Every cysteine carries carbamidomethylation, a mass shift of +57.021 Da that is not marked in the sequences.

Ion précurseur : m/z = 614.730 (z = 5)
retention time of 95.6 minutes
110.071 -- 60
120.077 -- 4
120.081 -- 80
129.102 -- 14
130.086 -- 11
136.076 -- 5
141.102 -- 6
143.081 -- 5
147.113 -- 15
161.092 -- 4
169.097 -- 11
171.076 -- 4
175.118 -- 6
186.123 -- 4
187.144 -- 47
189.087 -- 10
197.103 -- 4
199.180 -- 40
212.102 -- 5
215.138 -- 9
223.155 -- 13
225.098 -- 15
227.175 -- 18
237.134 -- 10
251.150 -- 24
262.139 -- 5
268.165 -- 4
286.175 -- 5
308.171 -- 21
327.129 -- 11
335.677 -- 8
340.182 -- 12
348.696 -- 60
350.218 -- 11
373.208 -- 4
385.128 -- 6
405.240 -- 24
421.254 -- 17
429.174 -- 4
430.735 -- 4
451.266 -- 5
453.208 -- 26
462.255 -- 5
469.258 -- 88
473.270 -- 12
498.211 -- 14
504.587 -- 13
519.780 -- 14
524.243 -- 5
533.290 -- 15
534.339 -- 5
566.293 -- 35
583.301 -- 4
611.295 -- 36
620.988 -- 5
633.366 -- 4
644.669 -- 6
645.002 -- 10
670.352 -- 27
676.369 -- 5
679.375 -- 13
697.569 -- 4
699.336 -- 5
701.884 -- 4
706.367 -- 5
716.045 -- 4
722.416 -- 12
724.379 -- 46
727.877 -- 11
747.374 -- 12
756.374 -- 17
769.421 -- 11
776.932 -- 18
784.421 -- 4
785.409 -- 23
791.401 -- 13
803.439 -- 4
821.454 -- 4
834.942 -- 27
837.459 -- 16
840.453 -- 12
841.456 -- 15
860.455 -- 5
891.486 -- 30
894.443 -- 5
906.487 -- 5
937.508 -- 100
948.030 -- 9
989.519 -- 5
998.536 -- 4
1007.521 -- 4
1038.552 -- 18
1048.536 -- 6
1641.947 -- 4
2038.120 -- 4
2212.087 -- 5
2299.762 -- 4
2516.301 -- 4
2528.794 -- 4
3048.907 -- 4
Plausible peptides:
- LLSHCLLSTLAVHLPNDFTPAVHASLDK (confidence 99%)
PTMs: only the fixed ones; Matched intensity: 68%; Backbone bonds with an ion: 18 of 27; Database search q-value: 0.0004; Measured neutral mass: 3068.614 Da; Stretches of unproven order: S3-H4, T9-L10, V12-L14, P15-F18, S25-L26
What each peak is:
ion	m/z
immonium H	110.07
immonium F	120.08
y1-H2O	129.10
y1-NH3	130.09
internal-PA-CO	141.10
y1	147.11
internal-ST-CO	161.09
internal-PA	169.10
internal-ST-H2O	171.08
internal-TL-CO	187.14
internal-ST	189.09
internal-SH-CO	197.10
a2	199.18
internal-PN	212.10
internal-TL	215.14
internal-HL-CO	223.16
internal-SH	225.10
b2	227.18
internal-VH	237.13
internal-HL	251.15
y2	262.14
internal-PAV	268.17
internal-TLA	286.18
internal-AVH	308.17
internal-PND	327.13
y6 2+	335.68
internal-VHL	350.22
internal-STLA	373.21
internal-SHC	385.13
internal-LAVH	421.25
b4	451.27
y4	462.26
y9 2+	469.26
internal-LSHC	498.21
y14 3+	504.59
y10 2+	519.78
y5	533.29
a5	583.30
b5	611.30
y17 3+	620.99
y18 3+	644.67
y18 3+ M+1	645.00
y6	670.35
y13-NH3 2+	699.34
b6-H2O	706.37
y20 3+	716.05
b6	724.38
y14-H2O 2+	747.37
y14 2+	756.37
y7	769.42
b7	837.46
y8	840.45
b8-H2O	906.49
y9	937.51
b9-H2O	1007.52
y10	1038.55

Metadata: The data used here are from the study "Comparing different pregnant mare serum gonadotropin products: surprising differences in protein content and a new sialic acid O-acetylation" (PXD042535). The biological material was derived from Equus caballus. The sample: material: pregnant mare serum gonadotropin product; product: company D. Protease: trypsin. Analysis was carried out on Q Exactive.